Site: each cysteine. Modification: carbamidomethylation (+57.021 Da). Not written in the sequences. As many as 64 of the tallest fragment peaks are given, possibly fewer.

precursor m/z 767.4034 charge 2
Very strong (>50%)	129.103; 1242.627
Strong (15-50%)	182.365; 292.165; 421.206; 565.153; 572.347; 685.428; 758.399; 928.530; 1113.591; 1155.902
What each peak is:
  1242.627 y12
  1113.591 y11
  928.530 y9
  292.165 b2
  758.399 parent-18^2
  421.206 b3
  572.347 y5
  685.428 y6
Peptide matches:
#1 YKEGQGGELGINIR - high
Modified residues: none; Calculated mass: 1532.7947 Da; Precursor mass error: -1.6 ppm; Backbone bonds with an ion: 5 of 13; Protein match: Putative dipeptidase YtjP (ytjP, O34944); Species: Bacillus subtilis

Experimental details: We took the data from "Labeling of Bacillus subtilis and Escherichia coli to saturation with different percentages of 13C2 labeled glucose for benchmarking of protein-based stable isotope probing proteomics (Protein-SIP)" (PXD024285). Species in the dataset: Escherichia coli and Bacillus subtilis subsp. subtilis 6051-HGW. Sample details: strain: ATCC 6051; material: cells; medium: Bacillus minimal medium with glucose; treatment: glucose-2-13C labeling; dose: 0% 13C2 glucose (natural abundance). Protease used: trypsin. Mass spectrometer Q Exactive Plus, fragmentation HCD.